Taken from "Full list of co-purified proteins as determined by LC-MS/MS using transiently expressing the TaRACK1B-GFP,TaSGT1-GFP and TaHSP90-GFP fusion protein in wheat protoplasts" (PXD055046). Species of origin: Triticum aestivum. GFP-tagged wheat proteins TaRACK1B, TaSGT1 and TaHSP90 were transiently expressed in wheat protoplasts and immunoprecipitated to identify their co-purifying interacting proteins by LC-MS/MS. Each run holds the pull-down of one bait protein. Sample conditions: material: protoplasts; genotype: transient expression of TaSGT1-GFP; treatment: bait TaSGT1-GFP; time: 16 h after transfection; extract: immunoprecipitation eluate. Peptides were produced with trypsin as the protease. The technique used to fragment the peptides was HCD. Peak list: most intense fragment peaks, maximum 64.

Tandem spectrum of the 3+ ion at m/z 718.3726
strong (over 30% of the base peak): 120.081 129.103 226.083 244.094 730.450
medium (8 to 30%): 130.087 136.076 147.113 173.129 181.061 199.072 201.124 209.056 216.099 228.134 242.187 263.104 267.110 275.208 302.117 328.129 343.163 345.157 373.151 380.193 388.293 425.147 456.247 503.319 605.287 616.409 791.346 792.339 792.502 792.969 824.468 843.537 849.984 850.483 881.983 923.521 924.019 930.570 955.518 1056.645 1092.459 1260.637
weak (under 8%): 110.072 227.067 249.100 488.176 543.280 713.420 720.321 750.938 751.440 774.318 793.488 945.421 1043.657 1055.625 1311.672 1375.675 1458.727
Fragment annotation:
147.11 y1
275.21 y2
388.29 y3
503.32 y4
616.41 y5
730.45 y6
843.54 y7
930.57 y8
1043.66 y9
750.94 y13++
824.47 y14++
881.98 y15++
955.52 y16++
244.09 b2
129.10 y1-H2O
130.09 y1-NH3
713.42 y6-NH3
849.98 y15-CH4SO++
923.52 y16-CH4SO++
226.08 b2-H2O
227.07 b2-NH3
373.15 b3-H2O
488.18 b4-H2O
791.35 b6-H2O
792.34 b6-NH3
945.42 b8-H2O
1092.46 b9-H2O
216.10 a2
173.13 int(IS-CO)
201.12 int(IS)
228.13 int(IN)
242.19 int(LK)
263.10 int(FD)
302.12 int(PGM[Oxidation])
343.16 int(NLD)
456.25 int(INLD)
120.08 F immonium
751.44 y13++ isotope
850.48 y15-CH4SO++ isotope
924.02 y16-CH4SO++ isotope
Leading candidate: ENFDFRPGM[Oxidation]ISINLDLKK (99%)
Error: -1.3 ppm; Matched intensity: 76%; Cleavages seen: 13 of 17